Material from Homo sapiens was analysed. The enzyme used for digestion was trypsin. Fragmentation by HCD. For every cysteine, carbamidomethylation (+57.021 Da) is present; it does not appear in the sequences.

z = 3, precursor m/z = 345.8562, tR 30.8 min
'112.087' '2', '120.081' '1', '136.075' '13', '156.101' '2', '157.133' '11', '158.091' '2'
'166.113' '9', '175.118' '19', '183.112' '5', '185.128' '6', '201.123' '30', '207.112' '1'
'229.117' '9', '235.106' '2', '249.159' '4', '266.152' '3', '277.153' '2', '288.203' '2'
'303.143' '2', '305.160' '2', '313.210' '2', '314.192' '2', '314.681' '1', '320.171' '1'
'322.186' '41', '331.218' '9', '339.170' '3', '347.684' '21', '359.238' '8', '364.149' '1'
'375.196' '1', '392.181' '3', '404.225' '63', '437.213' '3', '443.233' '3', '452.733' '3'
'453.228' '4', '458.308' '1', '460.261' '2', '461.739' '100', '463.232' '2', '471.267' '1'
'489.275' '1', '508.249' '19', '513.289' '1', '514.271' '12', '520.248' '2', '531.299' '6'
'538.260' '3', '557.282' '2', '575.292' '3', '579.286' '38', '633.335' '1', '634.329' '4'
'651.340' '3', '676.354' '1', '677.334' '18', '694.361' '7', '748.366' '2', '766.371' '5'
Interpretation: IDIYAERR
Chance of being right: 99%
Calculated monoisotopic mass: 1034.5509 Da; Intensity explained: 68%; Bonds covered: 7 of 7; Protein match: ATPase MORC2 (MORC2, Q9Y6X9); Species: Homo sapiens; Neutral mass: 1034.547 Da; Residues whose order the peaks leave open: none
Peak labels: 175.118 [y1], 331.218 [y2], 166.113 [y2²⁺], 460.261 [y3], 531.299 [y4], 266.152 [y4²⁺], 694.361 [y5], 347.684 [y5²⁺], 404.225 [y6²⁺], 461.739 [y7²⁺], 229.117 [b2], 158.091 [y1-NH3], 313.210 [y2-H2O], 314.192 [y2-NH3], 443.233 [y3-NH3], 513.289 [y4-H2O], 514.271 [y4-NH3], 676.354 [y5-H2O], 677.334 [y5-NH3], 339.170 [y5-NH3²⁺], 452.733 [y7-H2O²⁺], 453.228 [y7-NH3²⁺], 201.123 [a2], 207.112 [int(YA-CO)], 235.106 [int(YA)], 249.159 [int(IY-CO)], 277.153 [int(IY)], 364.149 [int(YAE)], 392.181 [int(DIY)], 520.248 [int(YAER)], 112.087 [imm(R-NH3)], 136.075 [imm(Y)]